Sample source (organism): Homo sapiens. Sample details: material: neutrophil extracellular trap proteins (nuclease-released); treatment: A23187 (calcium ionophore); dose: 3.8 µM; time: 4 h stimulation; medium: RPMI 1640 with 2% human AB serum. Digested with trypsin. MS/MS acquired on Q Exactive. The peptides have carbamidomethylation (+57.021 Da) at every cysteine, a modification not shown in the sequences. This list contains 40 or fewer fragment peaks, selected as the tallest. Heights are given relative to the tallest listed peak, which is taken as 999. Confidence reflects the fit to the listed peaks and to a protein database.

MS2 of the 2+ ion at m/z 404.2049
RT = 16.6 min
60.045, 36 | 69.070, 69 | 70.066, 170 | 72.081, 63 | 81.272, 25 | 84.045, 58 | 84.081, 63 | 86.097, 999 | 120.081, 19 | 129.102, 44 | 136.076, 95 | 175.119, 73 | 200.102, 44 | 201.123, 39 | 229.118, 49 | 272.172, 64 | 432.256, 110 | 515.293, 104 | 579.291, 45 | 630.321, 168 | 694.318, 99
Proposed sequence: IDM[+15.9949]SGLR (confident)
Modified residues: oxidation on M3 | Theoretical neutral mass: 806.3956 Da | Backbone bonds with an ion: 4 of 6 | Species: Homo sapiens | Cleavage: one end was not made by the enzyme | Residues whose order the peaks leave open: S4-L6
Fragment assignments: 175.119 y1 | 432.256 y4 | 579.291 y5 | 694.318 y6 | 229.118 b2 | 515.293 y5-CH4SO | 630.321 y6-CH4SO | 201.123 a2 | 60.045 immonium S | 86.097 immonium L/I